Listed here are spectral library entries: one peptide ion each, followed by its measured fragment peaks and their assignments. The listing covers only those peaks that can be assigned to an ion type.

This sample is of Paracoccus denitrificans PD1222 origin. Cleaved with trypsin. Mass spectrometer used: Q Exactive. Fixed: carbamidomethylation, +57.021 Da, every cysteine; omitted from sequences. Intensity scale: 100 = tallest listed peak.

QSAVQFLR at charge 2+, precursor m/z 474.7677
> m/z 72.082 I 91 <Imm-V>
> m/z 84.045 I 18 <Imm-Q-NH3>
> m/z 86.097 I 100 <Imm-L/I>
> m/z 101.072 I 21 <a1>
> m/z 112.087 I 6 <Imm-R-NH3>
> m/z 120.081 I 39 <Imm-F>
> m/z 143.118 I 11 <internal AV-CO>
> m/z 158.092 I 7 <y1-NH3>
> m/z 159.077 I 3 <internal SA>
> m/z 171.113 I 3 <internal AV>
> m/z 175.119 I 46 <y1>
> m/z 188.103 I 9 <a2>
> m/z 198.088 I 17 <b2-H2O>
> m/z 199.072 I 3 <b2-NH3>
> m/z 216.098 I 7 <b2>
> m/z 228.134 I 3 <internal VQ>
> m/z 269.124 I 6 <b3-H2O>
> m/z 271.177 I 5 <y2-NH3>
> m/z 288.204 I 25 <y2>
> m/z 368.194 I 3 <b4-H2O>
> m/z 369.176 I 3 <b4-NH3>
> m/z 435.272 I 22 <y3>
> m/z 446.242 I 3 <internal AVQF>
> m/z 465.763 I 39 <p-H2O++>
> m/z 546.305 I 13 <y4-NH3>
> m/z 563.331 I 46 <y4>
> m/z 662.400 I 15 <y5>
> m/z 733.438 I 26 <y6>
> m/z 820.465 I 9 <y7>
Reliability: 99%

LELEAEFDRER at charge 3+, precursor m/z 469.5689
> m/z 102.056 I 26 <Imm-E>
> m/z 112.087 I 8 <Imm-R-NH3>
> m/z 120.081 I 33 <Imm-F>
> m/z 158.092 I 3 <y1-NH3>
> m/z 173.092 I 10 <internal EA-CO>
> m/z 175.119 I 38 <y1>
> m/z 183.076 I 3 <internal EA-H2O>
> m/z 201.087 I 14 <internal EA>
> m/z 215.139 I 95 <a2>
> m/z 230.635 I 25 <y3++>
> m/z 243.134 I 52 <b2>
> m/z 304.160 I 4 <y2>
> m/z 314.171 I 3 <internal LEA>
> m/z 361.684 I 9 <y5++>
> m/z 460.259 I 15 <y3>
> m/z 461.722 I 38 <y7++>
> m/z 517.238 I 9 <y8-H2O++>
> m/z 526.245 I 31 <y8++>
> m/z 558.260 I 3 <y4-NH3>
> m/z 582.786 I 100 <y9++>
> m/z 638.297 I 15 <y10-H2O++>
> m/z 647.306 I 48 <y10++>
> m/z 705.328 I 14 <y5-NH3>
> m/z 834.375 I 4 <y6-NH3>
> m/z 905.408 I 10 <y7-NH3>
> m/z 1034.445 I 3 <y8-NH3>
Reliability: 99%

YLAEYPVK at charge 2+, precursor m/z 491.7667
> m/z 70.066 I 32 <Imm-P>
> m/z 72.082 I 47 <Imm-V>
> m/z 84.045 I 14 <Imm-E-H2O>
> m/z 84.082 I 11 <Imm-K-NH3>
> m/z 86.097 I 96 <Imm-L/I>
> m/z 102.055 I 5 <Imm-E>
> m/z 129.103 I 12 <y1-H2O>
> m/z 130.087 I 7 <y1-NH3>
> m/z 136.076 I 100 <Imm-Y>
> m/z 147.113 I 20 <y1>
> m/z 157.134 I 30 <internal LA-CO>
> m/z 169.134 I 7 <internal PV-CO>
> m/z 185.129 I 13 <internal LA>
> m/z 197.129 I 6 <internal PV>
> m/z 249.160 I 46 <a2>
> m/z 277.155 I 10 <b2>
> m/z 343.235 I 33 <y3>
> m/z 506.296 I 14 <y4>
> m/z 706.379 I 28 <y6>
> m/z 819.460 I 7 <y7>
Reliability: 99%

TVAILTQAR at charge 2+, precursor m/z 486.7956
> m/z 72.082 I 28 <Imm-V>
> m/z 74.061 I 7 <a1>
> m/z 84.045 I 8 <Imm-Q-NH3>
> m/z 86.097 I 51 <Imm-L/I>
> m/z 101.072 I 10 <Imm-Q>
> m/z 112.087 I 1 <Imm-R-NH3>
> m/z 143.118 I 5 <internal VA-CO>
> m/z 157.134 I 12 <internal AI-CO>
> m/z 158.093 I 2 <y1-NH3>
> m/z 171.113 I 3 <internal VA>
> m/z 173.129 I 100 <a2>
> m/z 175.119 I 15 <y1>
> m/z 183.113 I 1 <b2-H2O>
> m/z 185.128 I 6 <internal AI>
> m/z 201.124 I 43 <b2>
> m/z 244.165 I 13 <a3>
> m/z 246.157 I 1 <y2>
> m/z 272.160 I 20 <b3>
> m/z 298.214 I 1 <internal AIL>
> m/z 357.252 I 1 <a4>
> m/z 374.215 I 3 <y3>
> m/z 385.247 I 1 <b4>
> m/z 475.263 I 15 <y4>
> m/z 588.346 I 23 <y5>
> m/z 701.432 I 15 <y6>
> m/z 772.468 I 45 <y7>
Reliability: 99%

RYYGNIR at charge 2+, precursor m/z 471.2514
> m/z 86.097 I 26 <Imm-L/I>
> m/z 112.087 I 13 <Imm-R-NH3>
> m/z 136.076 I 100 <Imm-Y>
> m/z 157.108 I 9 <y1-H2O>
> m/z 158.093 I 10 <y1-NH3>
> m/z 175.119 I 39 <y1>
> m/z 271.177 I 4 <y2-NH3>
> m/z 459.269 I 4 <y4>
> m/z 462.738 I 45 <p-NH3++>
> m/z 483.234 I 3 <b3>
> m/z 540.262 I 3 <b4>
> m/z 622.330 I 10 <y5>
> m/z 637.275 I 5 <b5-NH3>
> m/z 654.300 I 17 <b5>
> m/z 739.390 I 12 <a6>
> m/z 750.357 I 3 <b6-NH3>
> m/z 767.380 I 5 <b6>
> m/z 785.393 I 14 <y6>
Reliability: 99%

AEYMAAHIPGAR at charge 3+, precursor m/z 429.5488
> m/z 102.056 I 41 <Imm-E>
> m/z 104.053 I 20 <Imm-M>
> m/z 110.072 I 31 <Imm-H>
> m/z 112.087 I 7 <Imm-R-NH3>
> m/z 115.087 I 9 <internal AA-CO>
> m/z 127.087 I 5 <internal PG-CO>
> m/z 136.076 I 69 <Imm-Y>
> m/z 143.082 I 5 <internal AA>
> m/z 155.082 I 33 <internal PG>
> m/z 173.092 I 98 <a2>
> m/z 175.119 I 38 <y1>
> m/z 201.087 I 39 <b2>
> m/z 209.103 I 10 <internal AH>
> m/z 223.156 I 9 <internal HI-CO>
> m/z 251.151 I 8 <internal HI>
> m/z 267.117 I 29 <internal YM-CO>
> m/z 280.141 I 18 <internal AAH>
> m/z 295.111 I 17 <internal YM>
> m/z 303.177 I 7 <y3>
> m/z 325.691 I 20 <y6++>
> m/z 361.209 I 8 <y7++>
> m/z 366.148 I 12 <internal YMA>
> m/z 383.204 I 13 <y4-NH3>
> m/z 393.224 I 6 <internal AAHI>
> m/z 396.728 I 18 <y8++>
> m/z 400.230 I 100 <y4>
> m/z 462.248 I 18 <y9++>
> m/z 513.316 I 33 <y5>
> m/z 543.778 I 11 <y10++>
> m/z 650.372 I 26 <y6>
> m/z 721.411 I 17 <y7>
> m/z 792.449 I 26 <y8>
Reliability: 99%